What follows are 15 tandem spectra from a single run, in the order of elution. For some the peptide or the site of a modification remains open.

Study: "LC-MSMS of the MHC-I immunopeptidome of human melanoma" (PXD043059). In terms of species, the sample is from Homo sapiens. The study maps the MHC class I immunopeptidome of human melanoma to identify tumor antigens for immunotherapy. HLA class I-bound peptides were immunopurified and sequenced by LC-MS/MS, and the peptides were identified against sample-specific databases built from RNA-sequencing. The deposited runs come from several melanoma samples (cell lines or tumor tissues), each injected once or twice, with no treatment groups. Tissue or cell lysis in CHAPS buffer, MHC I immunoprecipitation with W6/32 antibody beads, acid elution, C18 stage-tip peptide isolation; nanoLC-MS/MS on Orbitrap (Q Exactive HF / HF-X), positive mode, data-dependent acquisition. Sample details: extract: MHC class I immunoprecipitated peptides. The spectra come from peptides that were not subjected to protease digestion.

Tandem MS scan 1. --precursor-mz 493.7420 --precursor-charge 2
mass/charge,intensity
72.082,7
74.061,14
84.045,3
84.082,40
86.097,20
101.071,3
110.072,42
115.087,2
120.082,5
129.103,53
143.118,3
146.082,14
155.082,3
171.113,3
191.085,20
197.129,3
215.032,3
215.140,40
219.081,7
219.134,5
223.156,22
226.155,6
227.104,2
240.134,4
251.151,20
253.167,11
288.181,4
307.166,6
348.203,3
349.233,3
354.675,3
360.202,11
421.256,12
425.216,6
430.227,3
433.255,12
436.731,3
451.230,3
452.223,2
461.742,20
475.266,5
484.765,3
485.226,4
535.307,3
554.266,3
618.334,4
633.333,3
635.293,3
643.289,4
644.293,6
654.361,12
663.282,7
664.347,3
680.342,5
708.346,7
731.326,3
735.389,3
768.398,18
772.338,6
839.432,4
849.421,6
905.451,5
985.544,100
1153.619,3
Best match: M(ox)ANGRPEPV
Confidence: 99%
Formula: C40H67N13O14S; Precursor mass error: +4.4 ppm; Explained intensity: 23%; Backbone bonds with an ion: 5 of 8; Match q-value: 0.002; Organism: Homo sapiens; Observed mass: 985.469 Da; Order not shown by the fragments: G4-P6, P8-V9
Ion assignments: y2 = 215.140, y6 = 654.361, y7 = 768.398, y8 = 839.432, b2 = 219.081, b6 = 643.289, b7 = 772.338, y2-H2O = 197.129, b2-CH4SO = 155.082, a2 = 191.085, precursor-CH4SO^2 = 461.742, precursor-NH3^2 = 485.226, V immonium = 72.082, E-H2O immonium = 84.045

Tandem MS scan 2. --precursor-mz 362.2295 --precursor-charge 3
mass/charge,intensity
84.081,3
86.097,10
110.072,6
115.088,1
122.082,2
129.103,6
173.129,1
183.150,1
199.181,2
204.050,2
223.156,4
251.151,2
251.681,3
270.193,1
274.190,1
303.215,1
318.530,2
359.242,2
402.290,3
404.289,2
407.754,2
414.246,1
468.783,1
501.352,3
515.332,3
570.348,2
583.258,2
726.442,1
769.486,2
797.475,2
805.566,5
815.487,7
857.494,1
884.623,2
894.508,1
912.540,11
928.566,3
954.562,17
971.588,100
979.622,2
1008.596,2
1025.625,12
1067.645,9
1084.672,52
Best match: not identified
Observed mass: 1083.667 Da

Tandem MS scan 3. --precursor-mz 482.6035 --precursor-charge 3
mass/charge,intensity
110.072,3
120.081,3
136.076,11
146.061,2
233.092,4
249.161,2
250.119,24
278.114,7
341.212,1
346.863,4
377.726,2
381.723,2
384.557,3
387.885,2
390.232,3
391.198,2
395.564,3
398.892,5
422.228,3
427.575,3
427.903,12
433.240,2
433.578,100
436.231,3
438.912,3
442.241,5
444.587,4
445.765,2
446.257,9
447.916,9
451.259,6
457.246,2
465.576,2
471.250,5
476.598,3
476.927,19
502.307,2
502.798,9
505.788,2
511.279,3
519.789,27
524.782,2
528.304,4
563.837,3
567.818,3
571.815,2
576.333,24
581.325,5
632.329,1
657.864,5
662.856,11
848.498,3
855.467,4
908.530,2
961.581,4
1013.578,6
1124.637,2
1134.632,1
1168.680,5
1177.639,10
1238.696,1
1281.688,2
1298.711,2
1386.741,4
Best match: NYIHRIGRGGRF
Confidence: 90%
Formula: C64H100N24O15; Precursor mass error: +6.0 ppm; Explained intensity: 38%; Backbone bonds with an ion: 5 of 11; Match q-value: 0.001; Observed mass: 1444.789 Da; Order not shown by the fragments: H4-R5, I6-R8, G9-F12
Ion assignments: y4 = 436.231, y7^2 = 381.723, y9^2 = 528.304, y10 = 1168.680, y10^3 = 390.232, y11^3 = 444.587, b2 = 278.114, b3 = 391.198, b8^2 = 505.788, y6-NH3 = 632.329, y8-NH3^2 = 451.259, y9-NH3^2 = 519.789, y10-NH3^2 = 576.333, y11-NH3^2 = 657.864, a2 = 250.119, precursor-H2O^3 = 476.598, precursor-NH3^3 = 476.927, H immonium = 110.072, F immonium = 120.081, Y immonium = 136.076

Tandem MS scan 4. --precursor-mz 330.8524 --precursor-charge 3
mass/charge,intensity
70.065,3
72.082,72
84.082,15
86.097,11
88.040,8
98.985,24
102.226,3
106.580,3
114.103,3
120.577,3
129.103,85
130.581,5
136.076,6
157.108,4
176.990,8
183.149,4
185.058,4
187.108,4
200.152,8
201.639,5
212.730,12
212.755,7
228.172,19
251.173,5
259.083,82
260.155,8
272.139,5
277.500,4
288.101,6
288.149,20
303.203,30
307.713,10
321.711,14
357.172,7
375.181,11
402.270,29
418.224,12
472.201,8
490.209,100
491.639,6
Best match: RMSDVVKGV
Confidence: 99%
Formula: C41H75N13O13S; Precursor mass error: +2.6 ppm; Explained intensity: 50%; Backbone bonds with an ion: 5 of 8; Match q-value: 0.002; Organism: Homo sapiens; Observed mass: 989.535 Da; Order not shown by the fragments: R1-M2, K7-V9
Ion assignments: y3 = 303.203, y4 = 402.270, y4^2 = 201.639, y5^2 = 251.173, b2 = 288.149, b3 = 375.181, b4 = 490.209, b3-H2O = 357.172, b4-H2O = 472.201, a2 = 260.155, internal VK = 228.172, V immonium = 72.082, K-NH3 immonium = 84.082, D immonium = 88.040

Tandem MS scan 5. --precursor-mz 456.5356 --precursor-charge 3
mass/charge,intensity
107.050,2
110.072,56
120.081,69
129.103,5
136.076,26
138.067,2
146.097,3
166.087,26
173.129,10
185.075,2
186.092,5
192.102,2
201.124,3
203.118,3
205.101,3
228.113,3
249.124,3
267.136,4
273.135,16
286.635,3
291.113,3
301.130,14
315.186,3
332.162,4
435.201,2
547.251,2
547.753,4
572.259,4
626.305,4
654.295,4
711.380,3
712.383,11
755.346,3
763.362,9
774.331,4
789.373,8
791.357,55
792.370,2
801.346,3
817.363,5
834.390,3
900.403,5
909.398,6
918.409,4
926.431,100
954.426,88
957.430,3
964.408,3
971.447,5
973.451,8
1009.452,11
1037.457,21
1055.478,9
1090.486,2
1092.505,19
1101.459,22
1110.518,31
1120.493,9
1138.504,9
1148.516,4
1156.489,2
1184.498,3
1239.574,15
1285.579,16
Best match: HYYRGNYM(ox)TF
Confidence: 99%
Formula: C63H82N16O17S; Precursor mass error: +6.2 ppm; Explained intensity: 67%; Backbone bonds with an ion: 5 of 9; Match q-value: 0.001; Organism: Homo sapiens; Observed mass: 1366.585 Da; Order not shown by the fragments: H1-Y2, Y3-N6
Ion assignments: y1 = 166.087, y2 = 267.136, b2 = 301.130, b6 = 791.357, b7 = 954.426, b8 = 1101.459, y2-H2O = 249.124, b6-NH3 = 774.331, b8-CH4SO = 1037.457, b9-CH4SO = 1138.504, b9-H2O = 1184.498, a2 = 273.135, a6 = 763.362, a7 = 926.431, precursor-CH4SO^3 = 435.201, H immonium = 110.072, F immonium = 120.081, Y immonium = 136.076

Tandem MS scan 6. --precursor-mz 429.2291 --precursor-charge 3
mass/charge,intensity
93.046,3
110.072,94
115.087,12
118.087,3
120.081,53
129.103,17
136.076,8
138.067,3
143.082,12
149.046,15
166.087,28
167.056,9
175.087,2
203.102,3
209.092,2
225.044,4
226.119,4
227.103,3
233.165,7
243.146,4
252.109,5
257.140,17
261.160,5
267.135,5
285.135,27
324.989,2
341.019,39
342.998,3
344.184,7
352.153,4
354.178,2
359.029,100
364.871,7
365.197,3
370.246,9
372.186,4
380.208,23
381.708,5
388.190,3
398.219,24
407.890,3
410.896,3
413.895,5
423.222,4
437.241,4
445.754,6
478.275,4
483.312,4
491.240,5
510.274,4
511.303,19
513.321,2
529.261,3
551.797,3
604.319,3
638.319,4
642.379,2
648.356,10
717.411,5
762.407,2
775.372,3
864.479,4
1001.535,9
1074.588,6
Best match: HFIIHNKETF
Confidence: 99%
Formula: C61H88N16O15; Precursor mass error: +3.1 ppm; Explained intensity: 55%; Backbone bonds with an ion: 8 of 9; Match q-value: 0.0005; Organism: Homo sapiens; Observed mass: 1284.665 Da; Order not shown by the fragments: H1-F2
Ion assignments: y1 = 166.087, y2 = 267.135, y5 = 638.319, y6 = 775.372, y6^2 = 388.190, y8 = 1001.535, b2 = 285.135, b3 = 398.219, b4 = 511.303, b5 = 648.356, b6 = 762.407, b6^2 = 381.708, b7^2 = 445.754, b8^2 = 510.274, b3-H2O = 380.208, b7-NH3^2 = 437.241, b9-H2O^2 = 551.797, a2 = 257.140, a4 = 483.312, precursor-H2O^3 = 423.222, internal FI-CO = 233.165, internal NK = 243.146, internal HN = 252.109, internal FI = 261.160, internal NKE-H2O = 354.178, internal IHN = 365.197, internal NKE = 372.186, internal IIHN = 478.275, H immonium = 110.072, F immonium = 120.081

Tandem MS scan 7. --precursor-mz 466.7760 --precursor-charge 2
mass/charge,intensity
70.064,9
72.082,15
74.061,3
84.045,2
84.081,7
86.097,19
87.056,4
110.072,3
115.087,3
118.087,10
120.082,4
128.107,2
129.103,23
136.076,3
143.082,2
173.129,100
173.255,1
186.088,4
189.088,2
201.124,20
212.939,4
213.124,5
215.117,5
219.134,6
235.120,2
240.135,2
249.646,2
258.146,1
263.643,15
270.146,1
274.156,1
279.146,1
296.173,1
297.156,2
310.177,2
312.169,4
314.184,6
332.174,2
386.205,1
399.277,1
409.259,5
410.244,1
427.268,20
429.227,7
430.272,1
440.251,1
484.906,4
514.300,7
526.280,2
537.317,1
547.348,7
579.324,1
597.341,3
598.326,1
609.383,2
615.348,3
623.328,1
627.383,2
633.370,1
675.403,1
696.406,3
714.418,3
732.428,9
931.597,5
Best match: SLGQKISTV
Confidence: 99%
Formula: C40H73N11O14; Precursor mass error: +3.9 ppm; Explained intensity: 63%; Backbone bonds with an ion: 7 of 8; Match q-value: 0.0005; Organism: Homo sapiens; Observed mass: 931.537 Da; Order not shown by the fragments: S1-L2
Ion assignments: y1 = 118.087, y2 = 219.134, y5 = 547.348, y6 = 675.403, y7 = 732.428, b2 = 201.124, b3 = 258.146, b4 = 386.205, b5 = 514.300, b6 = 627.383, b7 = 714.418, b3-H2O = 240.135, b7-H2O = 696.406, a2 = 173.129, internal GQ = 186.088, internal ST = 189.088, internal GQK = 314.184, internal LGQK = 427.268, V immonium = 72.082, T immonium = 74.061, Q-NH3 immonium = 84.045, K-NH3 immonium = 84.081, L/I immonium = 86.097

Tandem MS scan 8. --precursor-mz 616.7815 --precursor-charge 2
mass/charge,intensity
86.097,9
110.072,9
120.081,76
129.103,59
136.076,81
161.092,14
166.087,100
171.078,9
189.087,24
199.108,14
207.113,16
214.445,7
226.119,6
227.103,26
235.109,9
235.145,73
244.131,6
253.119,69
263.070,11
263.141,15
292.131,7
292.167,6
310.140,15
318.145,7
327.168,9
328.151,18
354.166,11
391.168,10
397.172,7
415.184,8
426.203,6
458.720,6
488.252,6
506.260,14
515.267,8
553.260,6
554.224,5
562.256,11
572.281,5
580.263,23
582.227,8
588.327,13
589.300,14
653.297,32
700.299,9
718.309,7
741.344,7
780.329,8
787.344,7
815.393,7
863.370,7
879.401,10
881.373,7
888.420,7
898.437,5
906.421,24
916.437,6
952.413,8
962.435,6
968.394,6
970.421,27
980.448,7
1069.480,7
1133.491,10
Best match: VYKDM(ox)PETSF
Confidence: 99%
Formula: C55H81N11O19S; Precursor mass error: +4.3 ppm; Explained intensity: 75%; Backbone bonds with an ion: 7 of 9; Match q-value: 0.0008; Organism: Homo sapiens; Observed mass: 1231.548 Da; Order not shown by the fragments: K3-D4, P6-E7
Ion assignments: y1 = 166.087, y2 = 253.119, y3 = 354.166, y5 = 580.263, y8 = 970.421, y9 = 1133.491, b2 = 263.141, b4 = 506.260, b5 = 653.297, b7 = 879.401, b8 = 980.448, y2-H2O = 235.109, y5-H2O = 562.256, y8-CH4SO = 906.421, y8-H2O = 952.413, b4-H2O = 488.252, b5-CH4SO = 589.300, b5-H2O^2 = 318.145, b7-CH4SO = 815.393, b8-H2O = 962.435, a2 = 235.145, internal TS-CO = 161.092, internal TS-H2O = 171.078, internal TS = 189.087, internal PE-CO = 199.108, internal PE = 227.103, internal KD = 244.131, internal DM(ox) = 263.070, internal YK = 292.167, internal PET-H2O = 310.140, internal PET = 328.151, internal KDM(ox) = 391.168, internal PETS = 415.184, F immonium = 120.081, Y immonium = 136.076

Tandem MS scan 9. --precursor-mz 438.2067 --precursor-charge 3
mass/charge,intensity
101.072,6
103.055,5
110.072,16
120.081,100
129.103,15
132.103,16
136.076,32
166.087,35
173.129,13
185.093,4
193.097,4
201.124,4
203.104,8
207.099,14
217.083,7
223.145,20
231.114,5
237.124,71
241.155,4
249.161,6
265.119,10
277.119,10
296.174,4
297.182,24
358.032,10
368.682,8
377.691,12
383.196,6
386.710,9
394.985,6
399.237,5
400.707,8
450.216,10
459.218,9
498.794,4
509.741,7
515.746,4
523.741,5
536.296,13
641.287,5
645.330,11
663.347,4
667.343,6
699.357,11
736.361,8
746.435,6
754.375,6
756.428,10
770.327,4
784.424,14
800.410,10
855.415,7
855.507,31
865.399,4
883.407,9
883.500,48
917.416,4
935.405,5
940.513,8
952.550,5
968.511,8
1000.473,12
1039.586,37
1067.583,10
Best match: TYLERHMSEF
Confidence: 99%
Formula: C58H85N15O18S; Precursor mass error: +4.9 ppm; Explained intensity: 43%; Backbone bonds with an ion: 6 of 9; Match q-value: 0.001; Organism: Homo sapiens; Observed mass: 1311.598 Da; Order not shown by the fragments: T1-Y2, E4-R5, M7-S8
Ion assignments: y1 = 166.087, y7 = 935.405, b2 = 265.119, b5 = 663.347, b6 = 800.410, b6^2 = 400.707, b8^2 = 509.741, y2-H2O = 277.119, y8-H2O^2 = 515.746, b5-H2O = 645.330, b8-H2O = 1000.473, a2 = 237.124, internal SE = 217.083, internal LER = 399.237, internal LERH = 536.296, H immonium = 110.072, F immonium = 120.081, Y immonium = 136.076

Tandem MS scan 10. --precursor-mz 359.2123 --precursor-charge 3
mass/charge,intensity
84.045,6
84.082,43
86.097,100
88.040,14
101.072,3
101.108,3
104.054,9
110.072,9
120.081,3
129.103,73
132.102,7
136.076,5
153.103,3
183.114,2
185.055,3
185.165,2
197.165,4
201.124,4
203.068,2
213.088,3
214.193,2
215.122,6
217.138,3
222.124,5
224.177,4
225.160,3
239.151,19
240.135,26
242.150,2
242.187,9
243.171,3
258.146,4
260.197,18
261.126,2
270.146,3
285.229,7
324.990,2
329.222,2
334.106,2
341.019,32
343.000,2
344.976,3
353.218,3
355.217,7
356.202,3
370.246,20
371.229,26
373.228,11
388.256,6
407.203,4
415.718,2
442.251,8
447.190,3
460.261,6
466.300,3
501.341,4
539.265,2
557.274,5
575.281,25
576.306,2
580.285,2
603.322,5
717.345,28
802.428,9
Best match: KLMSDLQKL
Confidence: 99%
Formula: C47H86N12O14S; Precursor mass error: +4.0 ppm; Explained intensity: 55%; Backbone bonds with an ion: 7 of 8; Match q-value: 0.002; Organism: Homo sapiens; Observed mass: 1074.615 Da; Order not shown by the fragments: K1-L2
Ion assignments: y1 = 132.102, y2 = 260.197, y3 = 388.256, y4 = 501.341, b2 = 242.187, b3 = 373.228, b4 = 460.261, b5 = 575.281, y2-NH3 = 243.171, y3-H2O = 370.246, y3-NH3 = 371.229, b2-H2O = 224.177, b2-NH3 = 225.160, b3-H2O = 355.217, b3-NH3 = 356.202, b4-H2O = 442.251, b5-H2O = 557.274, a1 = 101.108, a2 = 214.193, internal SD-H2O = 185.055, internal SD = 203.068, internal LQ = 242.150, internal MSD = 334.106, internal LMSD = 447.190, Q-NH3 immonium = 84.045, K-NH3 immonium = 84.082, L/I immonium = 86.097, D immonium = 88.040, Q immonium = 101.072, M immonium = 104.054

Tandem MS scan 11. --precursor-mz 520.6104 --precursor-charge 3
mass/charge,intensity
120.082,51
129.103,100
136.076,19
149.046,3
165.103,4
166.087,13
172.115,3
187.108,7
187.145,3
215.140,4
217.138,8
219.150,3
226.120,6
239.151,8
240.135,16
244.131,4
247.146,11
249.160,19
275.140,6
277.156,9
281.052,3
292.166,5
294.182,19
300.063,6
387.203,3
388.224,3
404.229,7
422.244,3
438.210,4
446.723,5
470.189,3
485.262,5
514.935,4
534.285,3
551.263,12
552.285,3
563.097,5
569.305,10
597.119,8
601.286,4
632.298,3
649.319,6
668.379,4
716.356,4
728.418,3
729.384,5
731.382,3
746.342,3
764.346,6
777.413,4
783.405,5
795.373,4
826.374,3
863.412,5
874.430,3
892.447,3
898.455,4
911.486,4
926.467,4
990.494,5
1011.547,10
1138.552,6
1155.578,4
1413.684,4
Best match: KYIEDKDVFQKF
Confidence: 99%
Formula: C74H110N16O21; Precursor mass error: +4.0 ppm; Explained intensity: 41%; Backbone bonds with an ion: 11 of 11; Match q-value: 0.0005; Organism: Homo sapiens; Observed mass: 1558.809 Da; Order not shown by the fragments: none
Ion assignments: y1 = 166.087, y2 = 294.182, y3 = 422.244, y4 = 569.305, y5 = 668.379, y6 = 783.405, y7 = 911.486, y9 = 1155.578, y11^2 = 716.356, b2 = 292.166, b4 = 534.285, b5 = 649.319, b6 = 777.413, b7 = 892.447, b7^2 = 446.723, y2-NH3 = 277.156, y3-H2O = 404.229, y4-NH3 = 552.285, y9-NH3 = 1138.552, y11-H2O = 1413.684, b2-NH3 = 275.140, b3-NH3 = 388.224, b5-NH3 = 632.298, b7-H2O = 874.430, b7-NH3^2 = 438.210, precursor-NH3^3 = 514.935, F immonium = 120.082, Y immonium = 136.076

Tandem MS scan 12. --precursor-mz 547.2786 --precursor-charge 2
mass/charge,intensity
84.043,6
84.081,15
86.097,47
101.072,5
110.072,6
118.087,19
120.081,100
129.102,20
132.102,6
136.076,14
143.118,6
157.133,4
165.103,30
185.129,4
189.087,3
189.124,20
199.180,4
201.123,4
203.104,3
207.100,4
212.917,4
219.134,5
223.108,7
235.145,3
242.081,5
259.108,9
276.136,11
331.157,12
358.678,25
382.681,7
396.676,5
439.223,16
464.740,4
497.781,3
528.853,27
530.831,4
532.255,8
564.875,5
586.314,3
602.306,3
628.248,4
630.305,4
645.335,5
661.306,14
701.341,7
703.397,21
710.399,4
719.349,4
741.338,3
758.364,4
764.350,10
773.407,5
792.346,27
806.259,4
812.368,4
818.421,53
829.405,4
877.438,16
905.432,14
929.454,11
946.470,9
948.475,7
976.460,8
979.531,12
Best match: FQDNRMIAV
Confidence: 99%
Formula: C47H76N14O14S; Precursor mass error: +3.7 ppm; Explained intensity: 59%; Backbone bonds with an ion: 7 of 8; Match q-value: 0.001; Organism: Homo sapiens; Observed mass: 1092.543 Da; Order not shown by the fragments: N4-R5
Ion assignments: y1 = 118.087, y2 = 189.124, y6 = 703.397, y7 = 818.421, y8 = 946.470, b2 = 276.136, b5 = 661.306, b5^2 = 331.157, b6 = 792.346, b6^2 = 396.676, b7 = 905.432, b8 = 976.460, y8-NH3 = 929.454, y8-H2O^2 = 464.740, b2-NH3 = 259.108, a6 = 764.350, a7 = 877.438, a8 = 948.475, internal IA-CO = 157.133, internal IA = 185.129, Q-NH3 immonium = 84.043, L/I immonium = 86.097, Q immonium = 101.072, F immonium = 120.081

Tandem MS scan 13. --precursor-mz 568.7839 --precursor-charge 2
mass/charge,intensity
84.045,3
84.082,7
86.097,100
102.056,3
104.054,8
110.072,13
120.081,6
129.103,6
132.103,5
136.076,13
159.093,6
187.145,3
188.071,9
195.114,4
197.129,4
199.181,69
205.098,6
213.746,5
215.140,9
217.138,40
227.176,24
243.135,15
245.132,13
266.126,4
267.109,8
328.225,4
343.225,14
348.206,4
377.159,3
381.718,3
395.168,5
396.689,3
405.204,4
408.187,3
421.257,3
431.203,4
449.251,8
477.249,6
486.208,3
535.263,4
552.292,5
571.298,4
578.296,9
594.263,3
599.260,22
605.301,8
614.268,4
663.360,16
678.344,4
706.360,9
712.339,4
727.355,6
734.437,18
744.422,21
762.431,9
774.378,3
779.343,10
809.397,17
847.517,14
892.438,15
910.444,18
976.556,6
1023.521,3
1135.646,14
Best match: MLLGQYHQF
Confidence: 95%
Formula: C53H77N13O13S; Precursor mass error: +4.2 ppm; Explained intensity: 34%; Backbone bonds with an ion: 4 of 8; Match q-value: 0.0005; Organism: Homo sapiens; Observed mass: 1135.553 Da; Order not shown by the fragments: M1-L2, G4-Q5, H7-F9
Ion assignments: y3 = 431.203, y4 = 594.263, y6 = 779.343, y7 = 892.438, b2 = 245.132, b6 = 706.360, a2 = 217.138, internal GQYH = 486.208, Q-NH3 immonium = 84.045, L/I immonium = 86.097, M immonium = 104.054, H immonium = 110.072, F immonium = 120.081, Y immonium = 136.076

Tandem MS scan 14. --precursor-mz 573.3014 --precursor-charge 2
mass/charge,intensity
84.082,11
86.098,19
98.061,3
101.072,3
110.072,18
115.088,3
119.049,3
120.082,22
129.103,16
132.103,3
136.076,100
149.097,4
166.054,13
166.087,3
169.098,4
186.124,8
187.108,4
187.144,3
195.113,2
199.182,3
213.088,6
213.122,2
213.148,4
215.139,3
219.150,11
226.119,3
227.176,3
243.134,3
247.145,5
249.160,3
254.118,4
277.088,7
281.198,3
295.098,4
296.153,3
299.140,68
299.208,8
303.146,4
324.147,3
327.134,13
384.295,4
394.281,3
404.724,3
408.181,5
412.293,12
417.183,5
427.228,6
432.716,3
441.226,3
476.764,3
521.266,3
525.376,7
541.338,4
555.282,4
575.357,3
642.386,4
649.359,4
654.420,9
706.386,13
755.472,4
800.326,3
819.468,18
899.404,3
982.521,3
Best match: YYLGKILEM(ox)
Confidence: 99%
Formula: C54H84N10O15S; Precursor mass error: +3.8 ppm; Explained intensity: 62%; Backbone bonds with an ion: 8 of 8; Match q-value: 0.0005; Organism: Homo sapiens; Observed mass: 1144.588 Da; Order not shown by the fragments: none
Ion assignments: y1 = 166.054, y2 = 295.098, y3 = 408.181, y4 = 521.266, y5 = 649.359, y6 = 706.386, y7 = 819.468, y8 = 982.521, b2 = 327.134, y2-H2O = 277.088, y6-CH4SO = 642.386, y7-CH4SO = 755.472, a2 = 299.140, internal GK = 186.124, internal IL-CO = 199.182, internal LE-CO = 215.139, internal IL = 227.176, internal LE = 243.134, internal LGK = 299.208, internal LGKI = 412.293, K-NH3 immonium = 84.082, L/I immonium = 86.098, Y immonium = 136.076

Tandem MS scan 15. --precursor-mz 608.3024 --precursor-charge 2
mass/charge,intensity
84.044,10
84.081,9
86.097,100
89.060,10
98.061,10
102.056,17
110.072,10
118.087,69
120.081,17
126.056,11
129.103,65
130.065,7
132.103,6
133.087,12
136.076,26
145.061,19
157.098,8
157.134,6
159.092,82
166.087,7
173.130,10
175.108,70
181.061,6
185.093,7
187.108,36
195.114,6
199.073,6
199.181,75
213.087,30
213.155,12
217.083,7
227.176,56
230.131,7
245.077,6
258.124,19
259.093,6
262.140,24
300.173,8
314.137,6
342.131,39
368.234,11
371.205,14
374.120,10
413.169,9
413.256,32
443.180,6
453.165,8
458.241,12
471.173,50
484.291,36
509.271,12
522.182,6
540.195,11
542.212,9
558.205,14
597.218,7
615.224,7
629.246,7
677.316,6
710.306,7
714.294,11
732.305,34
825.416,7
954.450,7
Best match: ILWAPDEESGV
Confidence: 99%
Formula: C55H82N12O19; Precursor mass error: +6.8 ppm; Explained intensity: 69%; Backbone bonds with an ion: 7 of 10; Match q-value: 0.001; Organism: Homo sapiens; Observed mass: 1214.590 Da; Order not shown by the fragments: P5-E7
Ion assignments: y1 = 118.087, y2 = 175.108, y3 = 262.140, y7 = 732.305, b2 = 227.176, b3 = 413.256, b4 = 484.291, b7 = 825.416, y2-H2O = 157.098, y7-H2O = 714.294, a2 = 199.181, internal SG = 145.061, internal PD-CO = 185.093, internal ES-H2O = 199.073, internal PD = 213.087, internal ES = 217.083, internal WA-CO = 230.131, internal DE = 245.077, internal WA = 258.124, internal EE = 259.093, internal LW = 300.173, internal PDE = 342.131, internal DEE = 374.120, internal APDE = 413.169, internal PDEE = 471.173, internal PDEES = 558.205, internal PDEESG = 615.224, E-H2O immonium = 84.044, L/I immonium = 86.097, E immonium = 102.056, W immonium = 159.092